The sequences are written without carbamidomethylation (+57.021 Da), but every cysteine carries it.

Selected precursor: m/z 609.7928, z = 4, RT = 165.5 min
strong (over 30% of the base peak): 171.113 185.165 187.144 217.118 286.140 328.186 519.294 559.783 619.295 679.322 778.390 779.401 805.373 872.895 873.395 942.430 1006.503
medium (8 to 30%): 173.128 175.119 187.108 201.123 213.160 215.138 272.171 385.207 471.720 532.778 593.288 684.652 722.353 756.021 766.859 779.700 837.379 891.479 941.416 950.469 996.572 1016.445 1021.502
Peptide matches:
#1 VADVVAHPDFAESGVHWSWGNR [confident, 99%]
Modifications: none
Monoisotopic mass: 2435.1407 Da
Matched intensity: 44%
Cleavages seen: 12 of 21
Annotated peaks:
* 873.395 = y15++ iso1
* 872.895 = y15++
* 805.373 = y6
* 171.113 = b2
* 619.295 = y5
* 286.140 = b3
* 942.430 = y7
* 756.021 = y20+++
* 175.119 = y1
* 471.720 = y7++
* 779.700 = y21+++
* 941.416 = y16++
* 593.288 = y10++
* 684.652 = y18+++
* 766.859 = y13++
* 385.207 = b4

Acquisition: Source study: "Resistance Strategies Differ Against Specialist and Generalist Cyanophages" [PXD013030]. Experimental condition: organism: Synechococcus; treatment: cyanophage infection. Enzyme used for proteolysis: trypsin. Data were collected with HCD fragmentation on Q Exactive.